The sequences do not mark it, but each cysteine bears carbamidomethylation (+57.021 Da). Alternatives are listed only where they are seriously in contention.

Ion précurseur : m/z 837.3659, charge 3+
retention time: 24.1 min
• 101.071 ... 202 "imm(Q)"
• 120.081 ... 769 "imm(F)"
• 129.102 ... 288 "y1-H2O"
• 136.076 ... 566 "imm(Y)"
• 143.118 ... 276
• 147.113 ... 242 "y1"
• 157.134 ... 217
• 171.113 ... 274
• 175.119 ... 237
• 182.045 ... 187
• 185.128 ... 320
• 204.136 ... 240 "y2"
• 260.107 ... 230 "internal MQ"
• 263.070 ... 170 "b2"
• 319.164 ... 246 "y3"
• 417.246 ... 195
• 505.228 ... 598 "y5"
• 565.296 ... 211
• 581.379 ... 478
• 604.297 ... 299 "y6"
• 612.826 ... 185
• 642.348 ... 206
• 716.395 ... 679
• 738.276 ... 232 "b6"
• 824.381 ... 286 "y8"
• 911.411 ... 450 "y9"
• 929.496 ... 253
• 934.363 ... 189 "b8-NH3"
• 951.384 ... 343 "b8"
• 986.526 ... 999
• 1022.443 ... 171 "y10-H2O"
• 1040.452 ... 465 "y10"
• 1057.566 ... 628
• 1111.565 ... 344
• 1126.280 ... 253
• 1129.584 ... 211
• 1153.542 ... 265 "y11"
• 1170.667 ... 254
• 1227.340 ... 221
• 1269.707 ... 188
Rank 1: DM[Oxidation]FDNVNVFMQIESGYVGEDGK
Chance of being right: 99%
Calculated monoisotopic mass: 2509.0777 Da | Backbone bonds with an ion: 12 of 21 | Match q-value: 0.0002 | Source protein: Porin, putative (VC_0972, Q9KTD0) | Protein's organism: Vibrio cholerae | Residues whose order the peaks leave open: D1-M2, F3-V6, N7-V8, F9-Q11, G15-Y16, G18-E19

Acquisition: The material is from Vibrio cholerae O1 biovar El Tor str. N16961. Cells lysed by French Press, membranes pelleted by ultracentrifugation, SDS-PAGE gel cut into 10 bands, in-gel trypsin digestion, nanoLC-MS/MS on Orbitrap Fusion Lumos, data-dependent acquisition. The sample: strain: N16961; material: membrane fraction; fraction: gel band 10. The protein sample was treated with trypsin for digestion. Acquisition was done on Orbitrap Fusion Lumos.